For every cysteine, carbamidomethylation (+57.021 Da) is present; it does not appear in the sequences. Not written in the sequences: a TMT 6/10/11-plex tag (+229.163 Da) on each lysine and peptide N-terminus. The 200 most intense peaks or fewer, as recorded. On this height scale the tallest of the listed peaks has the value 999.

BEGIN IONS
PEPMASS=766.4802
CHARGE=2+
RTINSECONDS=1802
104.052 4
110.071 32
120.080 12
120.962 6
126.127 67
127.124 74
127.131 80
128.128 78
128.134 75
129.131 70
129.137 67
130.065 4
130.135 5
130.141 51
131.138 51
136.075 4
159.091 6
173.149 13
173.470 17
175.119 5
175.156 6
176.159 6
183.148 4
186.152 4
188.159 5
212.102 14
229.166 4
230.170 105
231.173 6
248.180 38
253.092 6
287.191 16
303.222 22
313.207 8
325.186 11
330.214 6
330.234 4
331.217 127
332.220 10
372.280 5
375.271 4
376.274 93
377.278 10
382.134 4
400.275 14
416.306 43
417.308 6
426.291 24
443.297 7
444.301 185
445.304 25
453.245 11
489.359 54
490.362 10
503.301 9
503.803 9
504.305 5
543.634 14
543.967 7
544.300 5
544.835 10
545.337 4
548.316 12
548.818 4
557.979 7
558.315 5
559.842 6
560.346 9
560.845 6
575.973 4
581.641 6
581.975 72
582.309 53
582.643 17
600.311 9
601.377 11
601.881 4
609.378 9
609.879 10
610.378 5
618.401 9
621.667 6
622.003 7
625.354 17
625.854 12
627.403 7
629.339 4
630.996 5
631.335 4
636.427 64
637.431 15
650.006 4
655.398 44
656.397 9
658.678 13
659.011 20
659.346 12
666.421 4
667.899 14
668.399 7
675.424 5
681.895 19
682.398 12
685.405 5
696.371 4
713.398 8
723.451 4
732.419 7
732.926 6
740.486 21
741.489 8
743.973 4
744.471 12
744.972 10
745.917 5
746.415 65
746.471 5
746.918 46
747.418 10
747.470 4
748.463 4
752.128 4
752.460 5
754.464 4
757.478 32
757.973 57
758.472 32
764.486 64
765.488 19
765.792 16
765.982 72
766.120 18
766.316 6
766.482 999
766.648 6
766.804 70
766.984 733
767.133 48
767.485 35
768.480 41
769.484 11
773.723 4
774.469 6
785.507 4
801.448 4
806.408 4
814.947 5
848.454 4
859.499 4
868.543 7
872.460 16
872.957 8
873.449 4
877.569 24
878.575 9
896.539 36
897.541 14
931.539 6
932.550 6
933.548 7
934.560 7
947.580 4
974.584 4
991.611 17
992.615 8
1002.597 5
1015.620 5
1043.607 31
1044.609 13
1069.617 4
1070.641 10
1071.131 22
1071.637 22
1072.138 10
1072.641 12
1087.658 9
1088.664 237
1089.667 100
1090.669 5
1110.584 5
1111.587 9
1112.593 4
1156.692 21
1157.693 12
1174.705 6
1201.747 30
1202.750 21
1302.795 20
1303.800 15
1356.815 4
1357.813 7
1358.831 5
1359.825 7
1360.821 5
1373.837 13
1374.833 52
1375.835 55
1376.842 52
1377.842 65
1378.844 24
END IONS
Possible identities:
1) TLPNIQFLK [0.99]
Mods: only the fixed ones; Molecular formula: C67[13C]8H124N14[15N]2O17; Calculated monoisotopic mass: 1530.9539 Da; Intensity explained: 72%; Backbone bonds with an ion: 8 of 8; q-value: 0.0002; From protein: Serine/threonine-protein phosphatase (CTHT_0067500, G0SGT5); Protein positions: 80-88; Observed mass: 1530.946 Da
Peaks accounted for:
* 120.08 = immonium F
* 126.13 = reporter ion
* 127.12 = reporter ion
* 127.13 = reporter ion
* 128.13 = reporter ion
* 128.13 = reporter ion
* 129.13 = reporter ion
* 129.14 = reporter ion
* 130.14 = reporter ion
* 130.14 = reporter ion
* 131.14 = reporter ion
* 212.10 = internal PN
* 230.17 = tag ion
* 231.17 = tag ion M+1
* 303.22 = a1
* 325.19 = internal LPN
* 331.22 = b1
* 332.22 = b1 M+1
* 376.27 = y1
* 377.28 = y1 M+1
* 416.31 = a2
* 417.31 = a2 M+1
* 426.29 = b2-H2O
* 444.30 = b2
* 445.30 = b2 M+1
* 453.25 = internal PNIQ
* 489.36 = y2
* 490.36 = y2 M+1
* 544.84 = y7²⁺
* 545.34 = y7²⁺ M+1
* 600.31 = internal PNIQF
* 601.38 = y8²⁺
* 601.88 = y8²⁺ M+1
* 627.40 = a4
* 636.43 = y3
* 637.43 = y3 M+1
* 655.40 = b4
* 656.40 = b4 M+1
* 713.40 = internal PNIQFL
* 740.49 = a5
* 741.49 = a5 M+1
* 746.47 = y4-H2O
* 747.47 = y4-H2O M+1
* 757.48 = precursor-H2O²⁺
* 757.97 = precursor-NH3²⁺
* 758.47 = precursor-NH3²⁺ M+1
* 764.49 = y4
* 765.49 = y4 M+1
* 766.48 = precursor²⁺
* 766.98 = precursor²⁺ M+1
* 767.49 = precursor²⁺ M+2
* 768.48 = b5
* 769.48 = b5 M+1
* 868.54 = a6
* 877.57 = y5
* 878.58 = y5 M+1
* 896.54 = b6
* 897.54 = b6 M+1
* 974.58 = y6-NH3
* 991.61 = y6
* 992.62 = y6 M+1
* 1043.61 = b7
* 1044.61 = b7 M+1
* 1088.66 = y7
* 1089.67 = y7 M+1
* 1090.67 = y7 M+2
* 1156.69 = b8
* 1157.69 = b8 M+1
* 1201.75 = y8
* 1202.75 = y8 M+1

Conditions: The sample is from Thermochaetoides thermophila. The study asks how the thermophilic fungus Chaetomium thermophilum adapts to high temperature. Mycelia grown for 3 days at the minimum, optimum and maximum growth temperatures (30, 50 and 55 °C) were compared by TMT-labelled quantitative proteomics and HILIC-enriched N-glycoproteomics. Conditions of this sample: strain: CGMCC 3.17990; material: mycelium; medium: CCM medium; time: 3 days growth; temperature: 30, 50 and 55 °C mixed in one TMT set; fraction: 14. The protease here was trypsin. The instrument in this experiment was Q Exactive Plus; ions were fragmented by HCD.